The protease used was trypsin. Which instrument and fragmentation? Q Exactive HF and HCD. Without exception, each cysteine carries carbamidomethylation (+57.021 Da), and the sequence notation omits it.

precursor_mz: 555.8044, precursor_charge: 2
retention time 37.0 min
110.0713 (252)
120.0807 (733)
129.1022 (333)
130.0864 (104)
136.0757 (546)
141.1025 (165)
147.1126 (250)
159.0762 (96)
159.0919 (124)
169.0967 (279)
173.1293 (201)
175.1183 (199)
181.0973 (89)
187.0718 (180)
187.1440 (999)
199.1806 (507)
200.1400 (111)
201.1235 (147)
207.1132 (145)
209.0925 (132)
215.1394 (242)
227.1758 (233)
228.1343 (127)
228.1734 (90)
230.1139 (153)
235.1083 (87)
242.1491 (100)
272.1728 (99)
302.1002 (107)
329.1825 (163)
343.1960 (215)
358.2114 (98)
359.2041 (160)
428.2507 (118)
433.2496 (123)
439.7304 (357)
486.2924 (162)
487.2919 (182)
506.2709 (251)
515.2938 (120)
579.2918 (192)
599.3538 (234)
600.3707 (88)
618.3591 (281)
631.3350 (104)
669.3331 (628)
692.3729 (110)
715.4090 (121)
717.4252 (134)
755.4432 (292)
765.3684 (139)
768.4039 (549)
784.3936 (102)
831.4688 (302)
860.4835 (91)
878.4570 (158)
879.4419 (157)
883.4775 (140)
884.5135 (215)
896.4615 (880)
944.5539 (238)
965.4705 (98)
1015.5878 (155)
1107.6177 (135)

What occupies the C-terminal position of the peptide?
Arginine (R)

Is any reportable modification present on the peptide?
No, none to report.

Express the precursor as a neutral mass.
That works out to 1109.594 Da: (m/z − 1.00728) × 2.

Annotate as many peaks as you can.
175.1183 = y1 +R; 272.1728 = y2 +P; 359.2041 = y3 +S; 506.2709 = y4 +F; 669.3331 = y5 +Y; 768.4039 = y6 +V; 896.4615 = y7 +Q; 215.1394 = b2 +TI; 343.1960 = b3 +Q; 878.4570 = y7-18; 879.4419 = y7-17; 439.7304 = y7-18^2; 187.1440 = a2; 200.1400 = QV-28 internal; 207.1132 = FS-28 internal; 228.1343 = QV internal; 235.1083 = FS internal; 242.1491 = IQ internal; 120.0807 = Imm-F; 136.0757 = Imm-Y

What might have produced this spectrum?
TIQVYFSPR
Confidence: 0.99

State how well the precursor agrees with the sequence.
Against the calculated m/z of 555.8007, the error is +6.6 ppm.

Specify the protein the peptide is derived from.
Ig-like domain-containing protein (F2P81_021279, A0A6A4S5D1), residues 243 to 251 (not unique: other genes encoding it, 2).